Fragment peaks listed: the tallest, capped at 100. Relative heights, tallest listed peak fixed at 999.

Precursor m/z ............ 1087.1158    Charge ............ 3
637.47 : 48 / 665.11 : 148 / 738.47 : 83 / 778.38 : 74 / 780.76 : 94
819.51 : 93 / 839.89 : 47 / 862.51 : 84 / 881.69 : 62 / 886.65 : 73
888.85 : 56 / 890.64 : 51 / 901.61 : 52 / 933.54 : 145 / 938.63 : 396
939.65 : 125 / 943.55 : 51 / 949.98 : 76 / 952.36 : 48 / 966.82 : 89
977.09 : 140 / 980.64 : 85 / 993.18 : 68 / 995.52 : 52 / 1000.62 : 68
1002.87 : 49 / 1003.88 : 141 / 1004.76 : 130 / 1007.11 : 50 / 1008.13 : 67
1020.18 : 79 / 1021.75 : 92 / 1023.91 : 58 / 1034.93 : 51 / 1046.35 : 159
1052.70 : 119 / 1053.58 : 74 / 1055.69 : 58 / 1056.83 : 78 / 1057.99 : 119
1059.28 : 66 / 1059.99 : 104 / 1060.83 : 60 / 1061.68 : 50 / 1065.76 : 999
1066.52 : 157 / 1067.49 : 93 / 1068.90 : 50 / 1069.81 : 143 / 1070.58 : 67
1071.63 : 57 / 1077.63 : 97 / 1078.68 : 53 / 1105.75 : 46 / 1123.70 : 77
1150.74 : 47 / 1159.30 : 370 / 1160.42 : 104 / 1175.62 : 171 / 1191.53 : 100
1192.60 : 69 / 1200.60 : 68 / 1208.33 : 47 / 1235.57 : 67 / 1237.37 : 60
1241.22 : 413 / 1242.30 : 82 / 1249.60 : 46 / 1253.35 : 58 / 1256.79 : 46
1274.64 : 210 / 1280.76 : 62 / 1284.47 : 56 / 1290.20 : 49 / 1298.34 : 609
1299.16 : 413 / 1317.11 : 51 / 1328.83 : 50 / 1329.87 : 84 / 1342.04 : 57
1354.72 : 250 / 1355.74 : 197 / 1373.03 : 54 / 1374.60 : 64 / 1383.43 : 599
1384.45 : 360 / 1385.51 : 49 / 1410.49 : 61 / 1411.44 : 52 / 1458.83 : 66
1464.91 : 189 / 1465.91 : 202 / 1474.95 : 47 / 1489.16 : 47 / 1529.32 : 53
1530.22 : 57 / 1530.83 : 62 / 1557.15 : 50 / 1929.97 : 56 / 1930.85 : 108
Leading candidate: MAEYGIDYYM(ox)MPTSDFHNSEYAADFFK - strong
Modified residues: oxidation on M10 | Mass error: -1.3 ppm | Matched intensity: 31% | Backbone bonds with an ion: 13 of 26 | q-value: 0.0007 | Source protein: Xaa-Pro aminopeptidase (SAMN02745229_03737, A0A1M6EIM7) | Protein positions: 30-56 | Residues the ladder does not order: M1-A2, D7-Y8, Y9-M10, P12-D15, N18-A22, A23-F26
Annotation: b6+ or y11++ (665.11) | y12++ (738.47) | y16++ (938.63) | b8+ (943.55) | b16++ (966.82) | y24+++ (977.09) | y17++ (1003.88) | b17++ (1034.93) | y9+ or y18++ (1077.63) | y19++ (1159.30) | y10+ (1191.53) | y10+ M+1 (1192.60) | b10-H2O+ (1235.57) | b10+ (1253.35) | y21++ (1298.34) | b22++ (1317.11) | y22++ (1354.72) | y23++ (1383.43) | y24++ (1464.91) | y25++ (1529.32) | b26++ (1557.15)

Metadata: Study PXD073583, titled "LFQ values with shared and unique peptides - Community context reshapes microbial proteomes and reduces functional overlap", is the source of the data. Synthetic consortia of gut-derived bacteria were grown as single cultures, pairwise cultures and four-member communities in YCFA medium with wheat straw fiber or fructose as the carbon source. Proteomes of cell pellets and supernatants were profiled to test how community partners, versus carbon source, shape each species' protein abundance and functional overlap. Experimental condition: medium: YCFA medium. The digestion used trypsin. Peptide fragmentation: CID. MS2 resolution: low (0.5 m/z tolerance).